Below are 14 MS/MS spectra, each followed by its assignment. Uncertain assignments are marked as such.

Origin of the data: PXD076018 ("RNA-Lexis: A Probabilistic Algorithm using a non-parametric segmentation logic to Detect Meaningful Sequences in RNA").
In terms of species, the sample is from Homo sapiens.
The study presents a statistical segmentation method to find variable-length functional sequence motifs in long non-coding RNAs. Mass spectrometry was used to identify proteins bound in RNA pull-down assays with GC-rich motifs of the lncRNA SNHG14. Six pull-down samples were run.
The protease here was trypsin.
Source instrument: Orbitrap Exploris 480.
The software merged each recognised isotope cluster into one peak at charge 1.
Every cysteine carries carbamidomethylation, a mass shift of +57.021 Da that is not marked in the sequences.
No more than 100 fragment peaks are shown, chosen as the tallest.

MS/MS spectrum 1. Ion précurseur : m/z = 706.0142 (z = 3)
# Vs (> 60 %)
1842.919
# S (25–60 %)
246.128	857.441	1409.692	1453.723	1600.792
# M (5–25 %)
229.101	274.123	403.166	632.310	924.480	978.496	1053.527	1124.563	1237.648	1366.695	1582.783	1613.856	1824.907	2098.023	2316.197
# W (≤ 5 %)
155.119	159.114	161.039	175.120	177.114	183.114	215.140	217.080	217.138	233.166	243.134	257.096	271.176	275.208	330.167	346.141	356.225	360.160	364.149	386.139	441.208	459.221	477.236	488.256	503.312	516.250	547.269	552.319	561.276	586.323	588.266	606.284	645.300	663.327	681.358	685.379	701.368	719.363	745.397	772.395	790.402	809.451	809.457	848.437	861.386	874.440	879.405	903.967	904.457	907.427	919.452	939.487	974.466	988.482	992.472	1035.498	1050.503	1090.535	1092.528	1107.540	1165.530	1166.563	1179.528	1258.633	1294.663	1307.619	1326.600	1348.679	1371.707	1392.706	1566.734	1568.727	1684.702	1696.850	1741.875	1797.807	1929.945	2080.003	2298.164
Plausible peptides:
  CLELFSELAEDKENYKK [99%]
Modifications: only the fixed ones | Formula: C93H146N22O32S | Monoisotopic mass: 2115.0194 Da | Precursor mass error: +0.6 ppm | Taxon: Homo sapiens
Annotation: 215.140 is int. LE-CO, 243.134 is int. LE, 246.128 is a(2), 274.123 is b(2), 275.208 is y(2), 330.167 is int. SEL, 346.141 is int. FSE-H2O, 364.149 is int. FSE, 403.166 is b(3), 477.236 is int. ELFS, 488.256 is a(4), 516.250 is b(4), 552.319 is y(4), 681.358 is y(5), 809.451 is y(6), 848.437 is y(14)-H2O 2+, 857.441 is y(14) 2+, 861.386 is b(7)-H2O, 924.480 is y(7), 974.466 is b(8)-H2O, 978.496 is y(16) 2+, 992.472 is b(8), 1053.527 is y(8), 1107.540 is y(9)-NH3, 1124.563 is y(9), 1237.648 is y(10), 1348.679 is y(11)-H2O, 1366.695 is y(11), 1453.723 is y(12), 1582.783 is y(13)-H2O, 1600.792 is y(13), 1696.850 is y(14)-NH3, 1824.907 is y(15)-H2O, 1842.919 is y(15)

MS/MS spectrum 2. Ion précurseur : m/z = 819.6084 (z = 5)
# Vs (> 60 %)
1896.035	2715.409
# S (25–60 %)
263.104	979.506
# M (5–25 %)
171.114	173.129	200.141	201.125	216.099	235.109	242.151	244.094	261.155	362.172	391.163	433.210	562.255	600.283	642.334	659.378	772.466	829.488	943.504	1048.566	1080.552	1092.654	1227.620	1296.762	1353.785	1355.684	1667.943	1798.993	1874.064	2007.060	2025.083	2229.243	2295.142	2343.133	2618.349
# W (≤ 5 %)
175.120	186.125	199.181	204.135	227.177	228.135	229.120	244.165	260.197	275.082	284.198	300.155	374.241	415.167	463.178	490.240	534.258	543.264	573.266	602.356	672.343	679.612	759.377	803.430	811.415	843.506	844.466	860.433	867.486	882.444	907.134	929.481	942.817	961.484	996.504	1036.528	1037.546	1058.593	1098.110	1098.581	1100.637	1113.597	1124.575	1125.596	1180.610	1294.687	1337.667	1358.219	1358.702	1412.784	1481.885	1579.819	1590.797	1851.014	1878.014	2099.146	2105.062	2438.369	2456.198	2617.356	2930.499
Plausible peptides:
  NEFVSLINCSSQPPLISHGIGKDVESCHDMAALNILK [90%]
Modifications: only the fixed ones | Formula: C176H285N49O57S3 | Monoisotopic mass: 4093.0071 Da | Precursor mass error: -0.4 ppm | Taxon: Homo sapiens
Annotation: 216.099 is a(2), 244.094 is b(2), 244.165 is y(4) 2+, 260.197 is y(2), 391.163 is b(3), 534.258 is y(14) 3+, 672.343 is b(6)-H2O, 803.430 is b(7), 1125.596 is y(10), 1358.219 is y(25) 2+, 2295.142 is y(21), 2618.349 is y(24), 2715.409 is y(25), 2930.499 is y(27)

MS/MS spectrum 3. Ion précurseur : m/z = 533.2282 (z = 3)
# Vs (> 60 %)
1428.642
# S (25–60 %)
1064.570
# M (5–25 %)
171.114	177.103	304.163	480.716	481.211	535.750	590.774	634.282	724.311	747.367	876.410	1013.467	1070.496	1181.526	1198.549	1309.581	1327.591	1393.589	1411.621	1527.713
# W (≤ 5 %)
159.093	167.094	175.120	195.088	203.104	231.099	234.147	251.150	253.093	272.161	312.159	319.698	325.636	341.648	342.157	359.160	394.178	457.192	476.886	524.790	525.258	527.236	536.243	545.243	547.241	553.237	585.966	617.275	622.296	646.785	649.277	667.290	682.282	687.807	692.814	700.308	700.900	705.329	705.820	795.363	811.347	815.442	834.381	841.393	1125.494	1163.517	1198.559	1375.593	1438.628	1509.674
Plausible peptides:
  GFHDKDSSGWSCSK [90%]
Modifications: only the fixed ones | Formula: C67H96N20O24S | Monoisotopic mass: 1596.6627 Da | Precursor mass error: +0.0 ppm | Taxon: Homo sapiens
Annotation: 159.093 is Imm-W, 177.103 is a(2), 234.147 is y(2), 325.636 is y(5)-NH3 2+, 341.648 is b(6)-H2O 2+, 342.157 is b(3), 394.178 is y(3), 457.192 is b(4), 481.211 is y(4), 649.277 is y(5)-H2O, 667.290 is y(5), 700.308 is b(6), 724.311 is y(6), 811.347 is y(7), 1393.589 is y(12)

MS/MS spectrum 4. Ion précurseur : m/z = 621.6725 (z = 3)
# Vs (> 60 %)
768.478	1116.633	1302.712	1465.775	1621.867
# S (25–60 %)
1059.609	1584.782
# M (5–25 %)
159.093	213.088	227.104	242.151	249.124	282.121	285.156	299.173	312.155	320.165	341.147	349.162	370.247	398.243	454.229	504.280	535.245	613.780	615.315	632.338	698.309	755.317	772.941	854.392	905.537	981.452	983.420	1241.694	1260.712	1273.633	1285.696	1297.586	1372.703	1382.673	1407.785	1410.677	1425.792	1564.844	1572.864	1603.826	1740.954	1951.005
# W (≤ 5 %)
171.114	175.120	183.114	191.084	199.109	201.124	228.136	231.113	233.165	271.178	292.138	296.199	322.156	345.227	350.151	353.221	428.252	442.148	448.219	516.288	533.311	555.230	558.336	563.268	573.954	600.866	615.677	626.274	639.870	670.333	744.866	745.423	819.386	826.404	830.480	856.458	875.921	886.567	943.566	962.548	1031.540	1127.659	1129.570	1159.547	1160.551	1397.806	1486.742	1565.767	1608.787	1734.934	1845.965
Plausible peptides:
  AGIGVYWGPGHPLNVGIR [99%]
Modifications: none | Formula: C87H131N25O21 | Monoisotopic mass: 1861.9951 Da | Precursor mass error: +0.3 ppm | Taxon: Homo sapiens
Annotation: 159.093 is Imm-W, 171.114 is int. GI, 175.120 is y(1), 228.136 is int. LN, 242.151 is b(3), 271.178 is y(2)-NH3, 299.173 is b(4), 322.156 is int. YW-CO, 345.227 is y(3), 349.162 is int. GPGH, 350.151 is int. YW, 370.247 is a(5), 398.243 is b(5), 558.336 is y(5), 615.677 is precursor-H2O 3+, 768.478 is y(7), 905.537 is y(8), 962.548 is y(9), 1059.609 is y(10), 1116.633 is y(11), 1285.696 is y(12)-NH3, 1302.712 is y(12), 1465.775 is y(13), 1564.844 is y(14), 1621.867 is y(15), 1734.934 is y(16)

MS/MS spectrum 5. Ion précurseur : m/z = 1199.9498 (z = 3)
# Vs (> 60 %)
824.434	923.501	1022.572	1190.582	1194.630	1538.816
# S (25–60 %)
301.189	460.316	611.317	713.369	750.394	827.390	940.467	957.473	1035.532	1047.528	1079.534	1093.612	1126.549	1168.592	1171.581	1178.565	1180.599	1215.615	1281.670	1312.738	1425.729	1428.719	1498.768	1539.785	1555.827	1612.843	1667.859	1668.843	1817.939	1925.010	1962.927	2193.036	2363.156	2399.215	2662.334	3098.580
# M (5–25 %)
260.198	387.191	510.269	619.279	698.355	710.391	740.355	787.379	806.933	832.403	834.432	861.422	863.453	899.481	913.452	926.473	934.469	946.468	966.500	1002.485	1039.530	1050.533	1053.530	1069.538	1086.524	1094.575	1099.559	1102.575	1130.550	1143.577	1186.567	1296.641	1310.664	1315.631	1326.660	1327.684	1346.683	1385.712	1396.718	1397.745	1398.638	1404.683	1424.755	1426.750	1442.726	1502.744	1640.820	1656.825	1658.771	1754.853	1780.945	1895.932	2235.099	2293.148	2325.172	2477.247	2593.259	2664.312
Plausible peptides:
  GSIEIPLRDTDEVIELDFDQLPEGDEVISILK [90%]
Modifications: none | Formula: C159H257N37O57 | Monoisotopic mass: 3596.8349 Da | Precursor mass error: -2.0 ppm | Taxon: Homo sapiens
Annotation: 260.198 is y(2), 387.191 is b(4), 460.316 is y(4), 698.355 is int. PLRDTD, 713.369 is b(13) 2+, 834.432 is b(15) 2+, 1079.534 is b(19) 2+, 1143.577 is b(20) 2+, 1180.599 is b(11)-NH3, 1312.738 is y(12), 1326.660 is b(12), 1425.729 is b(13), 1538.816 is b(14), 1555.827 is y(14), 1667.859 is b(15), 1780.945 is b(16), 1817.939 is y(16), 2399.215 is b(21), 2664.312 is b(24)-H2O, 3098.580 is y(27)

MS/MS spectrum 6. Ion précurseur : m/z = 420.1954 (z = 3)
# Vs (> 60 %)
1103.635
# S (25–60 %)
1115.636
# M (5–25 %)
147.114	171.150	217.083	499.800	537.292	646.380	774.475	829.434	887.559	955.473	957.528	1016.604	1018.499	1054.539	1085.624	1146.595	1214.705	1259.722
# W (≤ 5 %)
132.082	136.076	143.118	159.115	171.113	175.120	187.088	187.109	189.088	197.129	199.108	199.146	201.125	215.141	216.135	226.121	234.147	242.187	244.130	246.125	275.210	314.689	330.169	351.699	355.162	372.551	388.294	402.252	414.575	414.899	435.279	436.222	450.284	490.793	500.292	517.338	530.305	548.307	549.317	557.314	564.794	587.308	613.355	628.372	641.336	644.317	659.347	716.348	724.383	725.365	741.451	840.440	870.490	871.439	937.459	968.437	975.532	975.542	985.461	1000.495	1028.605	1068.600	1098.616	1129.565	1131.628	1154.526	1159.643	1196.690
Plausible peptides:
  SWGNNYPQHR [90%]
Modifications: none | Formula: C55H75N19O16 | Monoisotopic mass: 1257.5639 Da | Precursor mass error: +0.4 ppm
Annotation: 136.076 is Imm-Y, 175.120 is y(1), 246.125 is a(2), 537.292 is y(4), 968.437 is y(8)-NH3, 985.461 is y(8), 1154.526 is y(9)-NH3

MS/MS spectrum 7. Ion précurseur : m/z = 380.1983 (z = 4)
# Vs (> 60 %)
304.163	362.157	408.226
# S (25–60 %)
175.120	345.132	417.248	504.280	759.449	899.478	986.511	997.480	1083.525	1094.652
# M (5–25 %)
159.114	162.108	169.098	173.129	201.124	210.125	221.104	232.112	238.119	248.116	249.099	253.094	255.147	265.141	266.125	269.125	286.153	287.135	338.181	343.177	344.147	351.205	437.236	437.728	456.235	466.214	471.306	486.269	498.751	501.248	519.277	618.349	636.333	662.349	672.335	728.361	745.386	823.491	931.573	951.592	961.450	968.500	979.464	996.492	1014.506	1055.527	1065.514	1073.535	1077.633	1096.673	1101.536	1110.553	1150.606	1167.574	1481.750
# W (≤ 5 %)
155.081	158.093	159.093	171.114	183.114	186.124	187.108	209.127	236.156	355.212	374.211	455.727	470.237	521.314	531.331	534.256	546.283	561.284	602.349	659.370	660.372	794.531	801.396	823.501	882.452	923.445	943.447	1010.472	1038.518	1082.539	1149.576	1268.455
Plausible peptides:
  HTPFYALPSSLER [90%]
Modifications: none | Formula: C70H104N18O20 | Monoisotopic mass: 1516.7674 Da | Precursor mass error: -2.2 ppm | Taxon: Homo sapiens
Annotation: 158.093 is y(1)-NH3, 175.120 is y(1), 209.127 is y(3) 2+, 221.104 is b(2)-H2O, 286.153 is y(2)-H2O, 287.135 is y(2)-NH3, 304.163 is y(2), 417.248 is y(3), 486.269 is y(4)-H2O, 498.751 is b(9)-H2O 2+, 504.280 is y(4), 672.335 is b(12) 2+, 986.511 is a(9), 996.492 is b(9)-H2O, 1014.506 is b(9), 1083.525 is b(10)-H2O, 1101.536 is b(10)

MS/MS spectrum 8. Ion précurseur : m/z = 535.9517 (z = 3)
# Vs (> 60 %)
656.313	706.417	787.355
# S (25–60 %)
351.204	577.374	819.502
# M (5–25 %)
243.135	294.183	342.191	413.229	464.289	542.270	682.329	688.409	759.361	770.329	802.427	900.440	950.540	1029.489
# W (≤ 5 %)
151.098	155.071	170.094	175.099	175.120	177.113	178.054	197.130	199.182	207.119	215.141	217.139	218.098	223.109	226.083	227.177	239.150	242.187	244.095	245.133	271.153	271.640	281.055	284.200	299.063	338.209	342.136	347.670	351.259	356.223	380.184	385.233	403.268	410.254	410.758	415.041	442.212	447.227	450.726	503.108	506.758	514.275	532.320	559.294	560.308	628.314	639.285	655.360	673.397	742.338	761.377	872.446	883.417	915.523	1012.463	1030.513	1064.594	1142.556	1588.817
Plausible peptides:
  RNAAENMLEILGFK [99%]
Modifications: none | Formula: C70H116N20O21S | Monoisotopic mass: 1604.8345 Da | Precursor mass error: -0.7 ppm | Taxon: Homo sapiens
Annotation: 199.182 is int. IL-CO, 207.119 is b(4) 2+, 215.141 is int. LE-CO, 217.139 is int. ML-CO, 226.083 is int. EN-H2O, 227.177 is int. IL, 243.135 is int. LE, 244.095 is int. EN, 245.133 is int. ML, 271.153 is b(2), 271.640 is b(5) 2+, 284.200 is int. ILG, 294.183 is y(2), 342.191 is b(3), 351.204 is y(3), 385.233 is a(4), 410.254 is y(7) 2+, 410.758 is y(7) 2+ 13C, 413.229 is b(4), 442.212 is b(8)-NH3 2+, 450.726 is b(8) 2+, 464.289 is y(4), 514.275 is a(5), 542.270 is b(5), 577.374 is y(5), 639.285 is b(6)-NH3, 656.313 is b(6), 688.409 is y(6)-H2O, 706.417 is y(6), 759.361 is a(7), 770.329 is b(7)-NH3, 787.355 is b(7), 819.502 is y(7), 872.446 is a(8), 883.417 is b(8)-NH3, 900.440 is b(8), 950.540 is y(8), 1012.463 is b(9)-NH3, 1029.489 is b(9), 1064.594 is y(9)

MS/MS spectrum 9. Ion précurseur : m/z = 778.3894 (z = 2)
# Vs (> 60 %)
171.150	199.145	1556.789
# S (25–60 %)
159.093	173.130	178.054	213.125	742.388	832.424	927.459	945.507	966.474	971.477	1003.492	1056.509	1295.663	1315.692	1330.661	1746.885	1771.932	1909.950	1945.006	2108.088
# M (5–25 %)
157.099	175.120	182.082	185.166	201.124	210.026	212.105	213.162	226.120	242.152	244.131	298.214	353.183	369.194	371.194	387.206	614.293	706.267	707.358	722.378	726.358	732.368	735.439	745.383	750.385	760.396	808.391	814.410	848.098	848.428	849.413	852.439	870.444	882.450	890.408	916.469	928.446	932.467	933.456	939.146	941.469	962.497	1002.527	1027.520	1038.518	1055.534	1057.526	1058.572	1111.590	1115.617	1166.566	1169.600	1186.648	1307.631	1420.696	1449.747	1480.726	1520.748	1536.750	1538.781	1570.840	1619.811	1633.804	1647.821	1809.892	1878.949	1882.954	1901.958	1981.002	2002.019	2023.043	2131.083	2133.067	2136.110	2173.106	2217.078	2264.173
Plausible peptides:
  ISWLEGQPQDAVGR [90%]
Modifications: none | Formula: C68H106N20O22 | Monoisotopic mass: 1554.7791 Da | Precursor mass error: -9.5 ppm | Taxon: Homo sapiens
Annotation: 159.093 is Imm-W, 173.130 is a(2), 175.120 is y(1), 201.124 is b(2), 369.194 is b(3)-H2O, 387.206 is b(3), 742.388 is y(7), 814.410 is b(7), 852.439 is y(8)-H2O, 870.444 is y(8), 927.459 is y(9), 1056.509 is y(10), 1169.600 is y(11), 1307.631 is b(12)-NH3

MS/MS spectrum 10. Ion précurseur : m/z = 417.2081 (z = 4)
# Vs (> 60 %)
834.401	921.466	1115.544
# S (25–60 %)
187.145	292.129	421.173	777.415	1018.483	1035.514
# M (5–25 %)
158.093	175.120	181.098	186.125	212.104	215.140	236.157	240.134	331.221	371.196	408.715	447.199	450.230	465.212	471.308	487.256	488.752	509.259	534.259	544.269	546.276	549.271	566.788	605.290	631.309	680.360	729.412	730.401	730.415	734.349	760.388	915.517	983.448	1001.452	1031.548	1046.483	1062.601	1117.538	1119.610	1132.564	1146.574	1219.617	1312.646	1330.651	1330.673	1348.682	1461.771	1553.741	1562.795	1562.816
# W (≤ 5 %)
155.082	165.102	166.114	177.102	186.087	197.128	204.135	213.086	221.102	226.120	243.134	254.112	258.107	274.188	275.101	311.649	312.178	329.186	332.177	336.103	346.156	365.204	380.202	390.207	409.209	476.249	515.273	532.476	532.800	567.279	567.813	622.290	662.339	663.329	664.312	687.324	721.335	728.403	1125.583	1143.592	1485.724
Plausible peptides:
  YQELPNSGPPHDRR [99%]
Modifications: none | Formula: C71H108N24O23 | Monoisotopic mass: 1664.8019 Da | Precursor mass error: +0.8 ppm | Taxon: Homo sapiens
Annotation: 155.082 is int. GP, 158.093 is y(1)-NH3, 166.114 is y(2) 2+, 175.120 is y(1), 212.104 is int. PN, 215.140 is int. EL-CO, 243.134 is int. EL, 258.107 is int. QE, 275.101 is b(2)-NH3, 292.129 is b(2), 331.221 is y(2), 371.196 is int. QEL, 380.202 is y(6)-H2O 2+, 408.715 is y(7)-H2O 2+, 409.209 is y(7)-NH3 2+, 421.173 is b(3), 447.199 is int. PPHD, 509.259 is y(9)-H2O 2+, 534.259 is b(4), 566.788 is y(10) 2+, 631.309 is b(5), 663.329 is y(5)-NH3, 680.360 is y(5), 760.388 is y(6)-NH3, 777.415 is y(6), 921.466 is y(8), 1018.483 is y(9)-NH3, 1035.514 is y(9), 1115.544 is y(10)-NH3, 1132.564 is y(10), 1485.724 is y(13)-NH3

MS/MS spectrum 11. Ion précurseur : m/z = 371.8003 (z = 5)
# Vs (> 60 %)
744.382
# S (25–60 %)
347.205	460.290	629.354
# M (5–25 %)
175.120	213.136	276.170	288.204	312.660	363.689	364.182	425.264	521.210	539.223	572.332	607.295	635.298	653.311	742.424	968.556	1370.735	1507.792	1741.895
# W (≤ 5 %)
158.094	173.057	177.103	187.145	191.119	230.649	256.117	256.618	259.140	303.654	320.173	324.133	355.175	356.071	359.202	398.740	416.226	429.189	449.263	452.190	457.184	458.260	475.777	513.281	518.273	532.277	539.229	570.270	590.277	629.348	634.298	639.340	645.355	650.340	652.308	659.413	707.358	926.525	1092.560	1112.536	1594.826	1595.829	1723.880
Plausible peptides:
  LFSHPREPALGPHGPSR [90%]
Modifications: none | Formula: C83H127N27O22 | Monoisotopic mass: 1853.9649 Da | Precursor mass error: +0.1 ppm | Taxon: Homo sapiens
Annotation: 158.094 is y(1)-NH3, 175.120 is y(1), 359.202 is y(3), 416.226 is y(4), 518.273 is b(9) 2+, 532.277 is y(15) 3+, 650.340 is y(6), 707.358 is y(7), 1370.735 is y(13), 1507.792 is y(14), 1594.826 is y(15), 1595.829 is y(15) 13C, 1723.880 is y(16)-H2O, 1741.895 is y(16)

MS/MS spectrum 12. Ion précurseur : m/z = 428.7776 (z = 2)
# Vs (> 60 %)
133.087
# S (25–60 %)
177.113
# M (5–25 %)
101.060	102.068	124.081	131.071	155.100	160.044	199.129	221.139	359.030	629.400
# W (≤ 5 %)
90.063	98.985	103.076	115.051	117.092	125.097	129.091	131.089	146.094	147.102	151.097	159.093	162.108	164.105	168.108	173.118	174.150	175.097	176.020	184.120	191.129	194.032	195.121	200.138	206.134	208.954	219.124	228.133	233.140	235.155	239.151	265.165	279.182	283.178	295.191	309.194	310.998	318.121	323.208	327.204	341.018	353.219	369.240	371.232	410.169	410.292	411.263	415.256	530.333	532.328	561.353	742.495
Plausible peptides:
  NIVAKRR [85%]
Modifications: none | Formula: C36H69N15O9 | Monoisotopic mass: 855.5403 Da | Precursor mass error: +0.4 ppm
Annotation: 200.138 is a(2), 228.133 is b(2), 309.194 is b(3)-H2O, 327.204 is b(3), 742.495 is y(6)

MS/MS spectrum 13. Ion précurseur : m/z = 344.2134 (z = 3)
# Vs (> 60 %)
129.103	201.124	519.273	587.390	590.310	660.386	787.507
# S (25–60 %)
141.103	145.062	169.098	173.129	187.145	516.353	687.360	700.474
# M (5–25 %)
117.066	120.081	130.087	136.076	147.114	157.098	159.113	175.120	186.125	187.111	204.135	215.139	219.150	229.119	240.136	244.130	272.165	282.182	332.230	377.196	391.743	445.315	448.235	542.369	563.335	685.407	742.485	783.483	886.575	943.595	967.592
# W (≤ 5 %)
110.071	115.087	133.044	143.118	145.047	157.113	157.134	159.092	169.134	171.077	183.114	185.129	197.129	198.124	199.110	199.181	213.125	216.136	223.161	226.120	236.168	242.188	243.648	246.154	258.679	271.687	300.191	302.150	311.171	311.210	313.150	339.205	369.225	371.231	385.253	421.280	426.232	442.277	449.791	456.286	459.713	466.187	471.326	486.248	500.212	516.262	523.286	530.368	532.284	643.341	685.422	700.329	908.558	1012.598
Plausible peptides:
  SGVGKTALVAK [45%]
  GVMRVGLVAK picked at isotope +1 [40%]
Different peptides fit this precursor.
Annotation under the best match: 117.066 is a(2), 129.103 is y(1)-H2O, 130.087 is y(1)-NH3, 145.062 is b(2), 147.114 is y(1), 159.113 is y(3) 2+, 201.124 is y(2)-NH3, 216.136 is a(3), 226.120 is b(3)-H2O, 244.130 is b(3), 300.191 is y(3)-NH3, 385.253 is y(8)-H2O 2+, 787.507 is y(8), 886.575 is y(9), 943.595 is y(10)

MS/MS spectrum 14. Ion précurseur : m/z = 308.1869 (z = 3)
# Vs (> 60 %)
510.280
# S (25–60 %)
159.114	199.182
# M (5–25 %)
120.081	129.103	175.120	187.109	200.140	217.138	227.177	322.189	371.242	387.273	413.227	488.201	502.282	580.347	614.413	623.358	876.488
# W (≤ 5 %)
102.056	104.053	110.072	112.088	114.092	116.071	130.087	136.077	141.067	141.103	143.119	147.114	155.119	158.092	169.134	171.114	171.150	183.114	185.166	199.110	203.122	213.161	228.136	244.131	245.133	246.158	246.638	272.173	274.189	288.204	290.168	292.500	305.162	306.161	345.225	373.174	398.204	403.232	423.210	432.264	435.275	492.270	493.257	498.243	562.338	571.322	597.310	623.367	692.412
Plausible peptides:
  SVLLPTHR [99%]
Modifications: none | Formula: C41H71N13O11 | Monoisotopic mass: 921.5396 Da | Precursor mass error: -0.8 ppm | Taxon: Homo sapiens
Annotation: 110.072 is Imm-H, 112.088 is Imm-R-NH3, 158.092 is y(1)-NH3, 159.114 is a(2), 171.114 is int. PT-CO, 175.120 is y(1), 185.166 is int. VL-CO, 187.109 is b(2), 199.110 is int. PT, 199.182 is int. LL-CO, 213.161 is int. VL, 227.177 is int. LL, 246.638 is y(4)-H2O 2+, 413.227 is y(3), 492.270 is y(4)-H2O, 493.257 is y(4)-NH3, 510.280 is y(4), 623.358 is y(5)